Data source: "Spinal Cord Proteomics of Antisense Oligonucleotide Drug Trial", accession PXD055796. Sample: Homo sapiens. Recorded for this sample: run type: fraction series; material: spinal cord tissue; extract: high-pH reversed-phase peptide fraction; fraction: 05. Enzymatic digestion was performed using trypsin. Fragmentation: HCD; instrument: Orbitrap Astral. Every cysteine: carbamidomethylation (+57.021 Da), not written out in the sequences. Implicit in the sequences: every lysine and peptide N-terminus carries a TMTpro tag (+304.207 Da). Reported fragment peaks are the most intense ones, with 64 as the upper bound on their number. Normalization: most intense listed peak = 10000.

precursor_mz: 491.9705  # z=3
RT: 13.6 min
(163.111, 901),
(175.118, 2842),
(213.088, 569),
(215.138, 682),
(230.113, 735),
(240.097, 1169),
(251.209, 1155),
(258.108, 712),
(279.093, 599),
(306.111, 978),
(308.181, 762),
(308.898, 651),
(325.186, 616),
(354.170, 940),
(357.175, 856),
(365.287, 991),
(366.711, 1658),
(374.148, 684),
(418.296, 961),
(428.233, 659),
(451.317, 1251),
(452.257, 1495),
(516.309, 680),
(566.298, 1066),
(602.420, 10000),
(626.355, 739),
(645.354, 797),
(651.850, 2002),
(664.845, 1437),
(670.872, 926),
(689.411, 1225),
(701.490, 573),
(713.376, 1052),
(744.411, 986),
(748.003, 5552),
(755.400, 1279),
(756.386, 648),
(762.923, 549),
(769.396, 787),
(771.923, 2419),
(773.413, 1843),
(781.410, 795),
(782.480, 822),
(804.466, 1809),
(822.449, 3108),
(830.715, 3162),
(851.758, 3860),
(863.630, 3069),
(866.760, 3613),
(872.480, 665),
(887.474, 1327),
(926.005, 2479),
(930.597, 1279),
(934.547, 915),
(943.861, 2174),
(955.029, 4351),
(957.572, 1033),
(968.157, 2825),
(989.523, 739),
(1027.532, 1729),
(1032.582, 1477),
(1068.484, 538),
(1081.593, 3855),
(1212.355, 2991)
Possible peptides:
1. LLAVQELLDR	0.99
PTMs: only the fixed ones; Monoisotopic mass: 1472.8887 Da; Error: +0.6 ppm; Matched intensity: 20%; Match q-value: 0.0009; Source protein: Endonuclease/exonuclease/phosphatase family domain-containing protein 1 (EEPD1, Q7L9B9); Organism: Homo sapiens; Measured neutral mass: 1472.890 Da; Order not shown by the fragments: L2-A3, L7-D9
Peak identities: 175.118 is y1; 418.296 is b1; 428.233 is y7-NH3++; 516.309 is y4; 602.420 is b3; 645.354 is y5; 701.490 is b4; 755.400 is y6-H2O; 756.386 is y6-NH3; 773.413 is y6; 872.480 is y7